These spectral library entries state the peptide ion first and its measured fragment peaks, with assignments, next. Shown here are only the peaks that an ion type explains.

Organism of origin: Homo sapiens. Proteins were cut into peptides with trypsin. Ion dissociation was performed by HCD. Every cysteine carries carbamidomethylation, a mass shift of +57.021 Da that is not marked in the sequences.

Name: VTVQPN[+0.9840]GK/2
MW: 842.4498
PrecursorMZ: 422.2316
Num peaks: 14
101.071 207 imm Q
129.102 999 y1-H2O
130.086 473 y1-NH3
147.113 784 y1
173.128 481 a2
183.113 184 b2-H2O
186.124 110 y2-H2O
201.124 346 b2
204.134 225 y2
398.204 143 y4-H2O
416.214 569 y4
527.246 64 y5-NH3
643.340 65 y6
744.393 101 y7
ID confidence: 0.99